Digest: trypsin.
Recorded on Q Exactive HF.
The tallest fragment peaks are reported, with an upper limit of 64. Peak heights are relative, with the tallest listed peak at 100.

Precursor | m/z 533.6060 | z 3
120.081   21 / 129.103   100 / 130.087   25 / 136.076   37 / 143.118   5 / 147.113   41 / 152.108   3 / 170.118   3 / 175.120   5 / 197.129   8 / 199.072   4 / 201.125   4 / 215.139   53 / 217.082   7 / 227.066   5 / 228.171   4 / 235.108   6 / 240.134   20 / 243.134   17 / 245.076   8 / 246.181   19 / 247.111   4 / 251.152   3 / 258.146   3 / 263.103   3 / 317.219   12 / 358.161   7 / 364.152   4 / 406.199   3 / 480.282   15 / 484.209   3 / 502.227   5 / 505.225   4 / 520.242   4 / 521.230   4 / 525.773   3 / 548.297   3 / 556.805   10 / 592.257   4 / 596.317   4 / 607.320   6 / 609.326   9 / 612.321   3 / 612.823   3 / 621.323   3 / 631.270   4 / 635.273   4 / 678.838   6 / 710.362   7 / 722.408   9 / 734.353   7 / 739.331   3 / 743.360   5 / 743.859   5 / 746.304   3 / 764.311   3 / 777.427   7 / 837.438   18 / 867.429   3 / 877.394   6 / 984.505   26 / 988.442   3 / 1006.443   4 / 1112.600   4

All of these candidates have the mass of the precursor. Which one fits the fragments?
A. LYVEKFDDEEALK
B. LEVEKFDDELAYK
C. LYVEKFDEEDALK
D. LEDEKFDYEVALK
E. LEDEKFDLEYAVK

E; LEDEKFDLEYAVK. Compare the matched b and y ions: 2 for A, 4 for B, 2 for C, 12 for D and 16 for E.

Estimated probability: 99%
Fragment annotation:
ion	m/z
imm. F	120.08
y1-H2O	129.10
y1-NH3	130.09
imm. Y	136.08
y1	147.11
a2	215.14
ED-CO internal	217.08
ED-H2O internal	227.07
y2-H2O	228.17
YA internal	235.11
EK-H2O internal	240.13
b2	243.13
ED internal	245.08
y2	246.18
EK internal	258.15
FD internal	263.10
y3	317.22
b3	358.16
EYA internal	364.15
LEY internal	406.20
y4	480.28
DEKF internal	520.24
y9++	556.81
y5	609.33
y10-H2O++	612.32
y10-H2O++ isotope	612.82
y10++	621.32
y11++	678.84
y6	722.41
y12-H2O++	734.35
y12++	743.36
y12++ isotope	743.86
y7	837.44
b7	877.39
y8	984.51
y9	1112.60